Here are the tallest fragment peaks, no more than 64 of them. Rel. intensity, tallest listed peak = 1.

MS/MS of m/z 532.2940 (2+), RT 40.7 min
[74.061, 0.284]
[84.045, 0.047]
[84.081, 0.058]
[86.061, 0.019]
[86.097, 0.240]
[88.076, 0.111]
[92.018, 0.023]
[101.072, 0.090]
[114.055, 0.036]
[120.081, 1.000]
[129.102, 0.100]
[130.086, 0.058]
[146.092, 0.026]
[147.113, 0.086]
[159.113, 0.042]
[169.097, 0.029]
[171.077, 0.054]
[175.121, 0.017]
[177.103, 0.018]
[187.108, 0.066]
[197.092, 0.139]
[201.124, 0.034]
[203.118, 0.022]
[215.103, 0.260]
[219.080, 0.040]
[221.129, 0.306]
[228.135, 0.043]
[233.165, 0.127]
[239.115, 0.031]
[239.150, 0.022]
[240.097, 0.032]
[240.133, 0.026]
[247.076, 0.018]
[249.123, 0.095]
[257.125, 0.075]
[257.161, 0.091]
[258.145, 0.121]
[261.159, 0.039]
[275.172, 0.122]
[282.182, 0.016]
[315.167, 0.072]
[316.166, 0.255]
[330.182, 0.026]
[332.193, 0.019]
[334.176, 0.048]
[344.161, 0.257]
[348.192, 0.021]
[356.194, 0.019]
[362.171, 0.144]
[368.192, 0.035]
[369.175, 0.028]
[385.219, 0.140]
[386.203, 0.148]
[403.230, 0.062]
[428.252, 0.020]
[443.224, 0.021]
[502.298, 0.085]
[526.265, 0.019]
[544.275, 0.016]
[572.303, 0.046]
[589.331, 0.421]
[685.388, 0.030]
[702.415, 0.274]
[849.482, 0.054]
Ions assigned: Imm-T = 74.061, Imm-Q-NH3 = 84.045, Imm-K-NH3 = 84.081, a1 = 86.061, Imm-L/I = 86.097, Imm-Q = 101.072, b1 = 114.055, Imm-F = 120.081, y1-H2O = 129.102, y1-NH3 = 130.086, y1 = 147.113, a2 = 187.108, b2-H2O = 197.092, int(IS) = 201.124, b2 = 215.103, int(TF-CO) = 221.129, int(VQ) = 228.135, int(FI-CO) = 233.165, int(TF) = 249.123, int(QQ) = 257.125, y2-H2O = 257.161, y2-NH3 = 258.145, int(FI) = 261.159, y2 = 275.172, int(SVQ) = 315.167, int(FIS-H2O) = 330.182, a3 = 334.176, b3-H2O = 344.161, int(FIS) = 348.192, int(VQQ) = 356.194, b3 = 362.171, y3-H2O = 385.219, y3-NH3 = 386.203, y3 = 403.230, int(ISVQ) = 428.252, int(SVQQ) = 443.224, y4 = 502.298, b5-H2O = 544.275, y5-NH3 = 572.303, y5 = 589.331, y6-NH3 = 685.388, y6 = 702.415, y7 = 849.482
First choice: [+42.0106]-ATFISVQQK
Reliability: high
Modifications: acetylation on the N-terminus | Molecular formula: C48H78N12O15 | Precursor error: +2.3 ppm | Matched intensity: 86% | Backbone bonds with an ion: 8 of 8 | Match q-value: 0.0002 | Residues whose order the peaks leave open: none

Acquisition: The biological source of the sample is Sus scrofa domesticus. The digest was prepared with trypsin. Mass spectrometer Q Exactive HF, fragmentation HCD.